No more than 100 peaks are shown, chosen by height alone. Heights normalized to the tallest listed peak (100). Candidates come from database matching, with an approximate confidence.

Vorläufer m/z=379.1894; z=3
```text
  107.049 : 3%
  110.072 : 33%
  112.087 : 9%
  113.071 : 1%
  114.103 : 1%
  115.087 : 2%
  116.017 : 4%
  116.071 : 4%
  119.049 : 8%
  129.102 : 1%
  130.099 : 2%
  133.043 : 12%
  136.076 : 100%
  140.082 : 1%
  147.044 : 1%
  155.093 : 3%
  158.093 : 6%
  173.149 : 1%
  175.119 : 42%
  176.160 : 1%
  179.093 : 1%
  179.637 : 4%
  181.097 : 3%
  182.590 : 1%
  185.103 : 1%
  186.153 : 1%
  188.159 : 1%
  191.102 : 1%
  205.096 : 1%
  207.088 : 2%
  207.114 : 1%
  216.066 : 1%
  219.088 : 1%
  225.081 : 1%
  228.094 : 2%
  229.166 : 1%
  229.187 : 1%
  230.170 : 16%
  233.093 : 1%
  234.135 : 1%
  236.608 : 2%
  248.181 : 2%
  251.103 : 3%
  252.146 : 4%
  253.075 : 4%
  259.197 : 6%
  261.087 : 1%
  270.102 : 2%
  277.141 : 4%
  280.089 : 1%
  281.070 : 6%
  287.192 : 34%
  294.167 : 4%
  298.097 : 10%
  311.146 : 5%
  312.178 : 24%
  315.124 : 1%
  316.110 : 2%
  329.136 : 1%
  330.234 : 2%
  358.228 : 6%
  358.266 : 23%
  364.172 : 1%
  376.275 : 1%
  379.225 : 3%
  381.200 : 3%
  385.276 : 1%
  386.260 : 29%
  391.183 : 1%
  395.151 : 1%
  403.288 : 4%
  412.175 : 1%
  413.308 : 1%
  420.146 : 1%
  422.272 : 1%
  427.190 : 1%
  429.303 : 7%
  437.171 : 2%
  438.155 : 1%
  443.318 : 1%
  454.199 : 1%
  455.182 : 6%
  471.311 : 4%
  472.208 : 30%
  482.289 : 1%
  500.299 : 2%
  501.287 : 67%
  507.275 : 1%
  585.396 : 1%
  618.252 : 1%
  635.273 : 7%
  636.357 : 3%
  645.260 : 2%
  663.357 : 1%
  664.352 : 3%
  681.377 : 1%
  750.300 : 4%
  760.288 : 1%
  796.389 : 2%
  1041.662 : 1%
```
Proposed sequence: [+229.1629]-GVDYC[+57.0215]HR
Probability: 99%
Error: +1.8 ppm
Bonds covered: 6 of 6
Species: Homo sapiens
Observed mass: 1134.546 Da
Termini: one end was not made by the enzyme
Order taken from the database: none
Ion assignments:
m/z 110.072: immonium H
m/z 112.087: immonium R-NH3
m/z 133.043: immonium C(cam)
m/z 136.076: immonium Y
m/z 158.093: y1-NH3
m/z 175.119: y1
m/z 228.094: y3-NH3^2
m/z 230.170: tag ion
m/z 236.608: y3^2
m/z 259.197: a1
m/z 270.102: int(C[+57.0215]H-CO)
m/z 287.192: b1
m/z 294.167: y2-H2O
m/z 298.097: int(C[+57.0215]H)
m/z 312.178: y2
m/z 358.266: a2
m/z 386.260: b2
m/z 454.199: y3-H2O
m/z 455.182: y3-NH3
m/z 472.208: y3
m/z 501.287: b3
m/z 618.252: y4-NH3
m/z 635.273: y4
m/z 636.357: a4
m/z 664.352: b4
m/z 750.300: y5

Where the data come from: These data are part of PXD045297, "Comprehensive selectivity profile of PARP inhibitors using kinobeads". Taxonomy: Homo sapiens. Recorded for this sample: material: lysate mix of HEK293, K-562, HepG2 cells and placenta; method: kinobeads pull-down, TMT labelled. Digestion enzyme: trypsin.